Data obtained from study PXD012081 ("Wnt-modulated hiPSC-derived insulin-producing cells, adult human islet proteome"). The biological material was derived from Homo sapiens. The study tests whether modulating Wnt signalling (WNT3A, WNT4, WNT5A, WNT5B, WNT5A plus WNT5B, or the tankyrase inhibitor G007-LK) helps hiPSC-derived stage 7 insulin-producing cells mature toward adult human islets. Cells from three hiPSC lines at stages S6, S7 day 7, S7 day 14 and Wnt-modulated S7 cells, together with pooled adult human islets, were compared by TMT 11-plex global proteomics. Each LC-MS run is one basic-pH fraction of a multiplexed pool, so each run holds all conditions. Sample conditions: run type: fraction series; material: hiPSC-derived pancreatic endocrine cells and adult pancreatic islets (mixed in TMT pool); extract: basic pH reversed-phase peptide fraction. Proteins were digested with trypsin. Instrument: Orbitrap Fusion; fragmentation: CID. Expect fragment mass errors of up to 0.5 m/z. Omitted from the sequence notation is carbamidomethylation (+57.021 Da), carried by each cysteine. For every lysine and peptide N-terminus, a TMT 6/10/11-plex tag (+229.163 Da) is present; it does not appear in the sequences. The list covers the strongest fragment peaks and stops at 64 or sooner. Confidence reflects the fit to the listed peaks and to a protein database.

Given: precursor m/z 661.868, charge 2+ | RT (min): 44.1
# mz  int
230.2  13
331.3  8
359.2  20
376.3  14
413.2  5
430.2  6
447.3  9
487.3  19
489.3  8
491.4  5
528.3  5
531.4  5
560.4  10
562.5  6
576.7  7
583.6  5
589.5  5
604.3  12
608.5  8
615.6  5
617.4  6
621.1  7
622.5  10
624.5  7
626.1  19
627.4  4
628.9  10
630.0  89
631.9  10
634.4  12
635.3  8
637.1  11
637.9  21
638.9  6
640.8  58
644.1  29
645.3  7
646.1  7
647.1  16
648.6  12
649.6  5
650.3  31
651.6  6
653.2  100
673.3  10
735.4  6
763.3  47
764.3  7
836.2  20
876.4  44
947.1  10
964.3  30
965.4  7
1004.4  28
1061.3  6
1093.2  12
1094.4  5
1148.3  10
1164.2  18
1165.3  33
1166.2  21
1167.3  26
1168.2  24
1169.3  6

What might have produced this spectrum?
  EQYLIQGSR (prob. 99%)

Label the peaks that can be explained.
y4+ (447.3); y5+ +I (560.4); y6+ +L (673.3); y7+ +Y (836.2); y8+ +Q (964.3); b1+ +E (359.2); b2+ +Q (487.3); b3+ +Y (650.3); b4+ +L (763.3); b5+ +I (876.4); b6+ +Q (1004.4); b7+ +G (1061.3); b8+ +S (1148.3); y4-NH3+ (430.2); a1+ (331.3); a3+ (622.5); a4+ (735.4); parent-H2O++ (653.2); b4+ isotope (764.3); y8+ isotope (965.4)

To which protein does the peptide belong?
DNA polymerase subunit gamma-1 (POLG, P54098), residues 280 to 288.

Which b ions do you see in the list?
b1, b2, b3, b4, b5, b6, b7 and b8.

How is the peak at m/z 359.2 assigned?
Assignment for m/z 359.2: b1+, i.e. the first residue (E), charge 1+.

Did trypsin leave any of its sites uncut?
No site was missed.